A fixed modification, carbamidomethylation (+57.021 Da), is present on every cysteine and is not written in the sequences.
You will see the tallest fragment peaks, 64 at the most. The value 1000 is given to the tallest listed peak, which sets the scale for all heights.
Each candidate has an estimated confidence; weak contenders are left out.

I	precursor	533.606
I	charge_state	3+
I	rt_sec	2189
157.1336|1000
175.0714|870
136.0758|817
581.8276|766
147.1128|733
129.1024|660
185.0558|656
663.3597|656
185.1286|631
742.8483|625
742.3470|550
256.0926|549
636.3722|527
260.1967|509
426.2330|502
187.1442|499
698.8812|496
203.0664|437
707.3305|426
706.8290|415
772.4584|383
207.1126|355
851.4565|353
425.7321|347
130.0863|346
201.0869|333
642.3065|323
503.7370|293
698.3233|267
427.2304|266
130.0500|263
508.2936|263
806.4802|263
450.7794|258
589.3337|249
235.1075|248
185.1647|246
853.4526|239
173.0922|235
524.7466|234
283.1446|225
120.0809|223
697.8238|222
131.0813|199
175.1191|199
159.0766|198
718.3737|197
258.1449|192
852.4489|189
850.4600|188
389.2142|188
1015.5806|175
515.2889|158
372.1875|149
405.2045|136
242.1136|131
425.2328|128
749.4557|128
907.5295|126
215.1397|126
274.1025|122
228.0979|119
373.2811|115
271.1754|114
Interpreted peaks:
y1 +K	147.1128
y2 +I	260.1967
y3 +I	373.2811
y3(2+)	187.1442
y7	772.4584
y8(2+) +K	450.7794
y9 +D	1015.5806
y9(2+)	508.2936
y10(2+) +F	581.8276
y11(2+) +Y	663.3597
y12(2+) +A	698.8812
b2 +DS	203.0664
b3 +A	274.1025
y1-H2O	129.1024
y1-NH3	130.0863
b2-H2O	185.0558
b3-H2O	256.0926
a2	175.0714
SA-CO internal	131.0813
SA internal	159.0766
AY-CO internal	207.1126
AY internal	235.1075
Imm-F	120.0809
Imm-Y	136.0758
Likeliest peptide: DSAYFDKGENVIIK
Chance of being right: 0.99
Mods: none
Molecular formula: C72H111N17O24
Calculated mass: 1597.7988 Da
Backbone bonds with an ion: 9 of 13
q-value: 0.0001
Protein's organism: Psylliodes chrysocephalus
Residues the ladder does not order: D1-S2, G8-V11

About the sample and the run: Organism(s): Psylliodes chrysocephalus. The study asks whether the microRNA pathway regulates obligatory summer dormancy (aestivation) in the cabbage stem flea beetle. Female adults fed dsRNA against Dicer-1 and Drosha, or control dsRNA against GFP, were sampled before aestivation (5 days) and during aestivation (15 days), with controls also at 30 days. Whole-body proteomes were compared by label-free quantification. Sample conditions: material: whole body, adult females (pool of 4). The protease used was trypsin. Acquisition: HCD on Q Exactive.